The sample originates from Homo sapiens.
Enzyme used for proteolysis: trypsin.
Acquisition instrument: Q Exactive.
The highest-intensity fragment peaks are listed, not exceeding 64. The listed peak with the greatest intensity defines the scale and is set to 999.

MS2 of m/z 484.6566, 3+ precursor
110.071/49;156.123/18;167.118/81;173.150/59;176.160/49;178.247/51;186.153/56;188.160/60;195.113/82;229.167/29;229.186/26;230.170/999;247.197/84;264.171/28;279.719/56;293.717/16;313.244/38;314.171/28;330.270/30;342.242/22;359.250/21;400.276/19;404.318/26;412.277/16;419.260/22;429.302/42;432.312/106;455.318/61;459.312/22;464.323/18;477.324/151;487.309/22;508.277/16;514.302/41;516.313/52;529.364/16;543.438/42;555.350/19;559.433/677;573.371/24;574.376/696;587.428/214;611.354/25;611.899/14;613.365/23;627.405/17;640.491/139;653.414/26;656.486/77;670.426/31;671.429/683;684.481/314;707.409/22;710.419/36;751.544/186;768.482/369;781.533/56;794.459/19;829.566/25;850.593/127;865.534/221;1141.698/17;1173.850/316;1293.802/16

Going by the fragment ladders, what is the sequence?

Neutral precursor mass: 1450.948 Da, from m/z 484.6566 at charge 3+.

y ions, from the C-terminus, starting at water plus a proton (19.018):
y2 477.324: +458.306 = a mass that would fit K(+229.16) + T
y3 574.376: +97.052 = P
y4 671.429: +97.053 = P
y5 768.482: +97.053 = P
y6 865.534: +97.052 = P
From the last y ion up to MH+: 586.42 = K(+229.16) with the terminal +229.16

From a start of one proton (1.007), the b ions read from the N-terminal end:
b1 587.428: +586.421 = K(+229.16) with the terminal +229.16
b2 684.481: +97.053 = P
b3 781.533: +97.052 = P

Result: (+229.16)-K(+229.16)PPPP[458.306], incomplete where a mass is shown.

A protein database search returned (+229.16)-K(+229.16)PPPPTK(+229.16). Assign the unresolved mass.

458.306 Da is TK(+229.16), whose residues add up to 458.306.
Peptide mass: 1450.948 Da (calculated).

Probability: 99%
Assignments:
  167.12 PP-CO internal
  195.11 PP internal
  230.17 whole tag
  359.25 y1-NH3
  459.31 y2-H2O
  477.32 y2
  559.43 a1
  574.38 y3
  587.43 b1
  653.41 y4-H2O
  656.49 a2
  671.43 y4
  684.48 b2
  768.48 y5
  781.53 b3
  865.53 y6